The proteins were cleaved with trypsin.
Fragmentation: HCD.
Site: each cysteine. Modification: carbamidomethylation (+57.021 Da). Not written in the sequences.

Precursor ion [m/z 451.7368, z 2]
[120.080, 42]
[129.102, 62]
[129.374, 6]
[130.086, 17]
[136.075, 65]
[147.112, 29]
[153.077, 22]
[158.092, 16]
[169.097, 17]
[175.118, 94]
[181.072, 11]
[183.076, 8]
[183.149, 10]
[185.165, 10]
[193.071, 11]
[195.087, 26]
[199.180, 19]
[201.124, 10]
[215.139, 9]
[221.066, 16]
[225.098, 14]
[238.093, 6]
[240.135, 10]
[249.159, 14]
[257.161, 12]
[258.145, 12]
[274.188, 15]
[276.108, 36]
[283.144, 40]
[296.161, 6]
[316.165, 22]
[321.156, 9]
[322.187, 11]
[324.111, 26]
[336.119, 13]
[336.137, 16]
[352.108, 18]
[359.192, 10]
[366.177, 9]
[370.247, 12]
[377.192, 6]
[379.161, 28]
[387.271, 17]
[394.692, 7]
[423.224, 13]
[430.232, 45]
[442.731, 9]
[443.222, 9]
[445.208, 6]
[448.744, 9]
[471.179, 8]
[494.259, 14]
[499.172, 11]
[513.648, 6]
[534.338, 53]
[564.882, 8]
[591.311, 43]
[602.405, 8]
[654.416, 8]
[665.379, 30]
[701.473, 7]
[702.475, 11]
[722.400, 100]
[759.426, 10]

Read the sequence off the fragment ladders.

Precursor m/z 451.7368 at 2+ works out to 901.459 Da neutral mass.

Stepping through the y ions from the C-terminus, beginning from water plus a proton (19.018):
y1 175.118: +156.100 = R
y2 274.188: +99.070 = V
y3 387.271: +113.083 = L/I
y4 534.338: +147.067 = F
y5 665.379: +131.041 = M
y6 722.400: +57.021 = G
Mass difference, last y ion to MH+: 180.07 = H with the terminal +43.01

b ladder as read from the N-terminus, with a proton (1.007) as the base:
b1 181.072: +180.065 = H with the terminal +43.01
b2 238.093: +57.021 = G

Spectrum assigned to (+43.01)-HGMFLVR (calc. 901.459 Da). Note that the steps do not separate L from I.

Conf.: 0.99
Assigned peaks:
- 175.118: y1
- 274.188: y2
- 387.271: y3
- 534.338: y4
- 665.379: y5
- 722.400: y6
- 181.072: b1
- 238.093: b2
- 158.092: y1-NH3
- 257.161: y2-NH3
- 370.247: y3-NH3
- 153.077: a1
- 442.731: parent-H2O++
- 443.222: parent-NH3++
- 336.137: int(GMF)
- 120.080: imm. F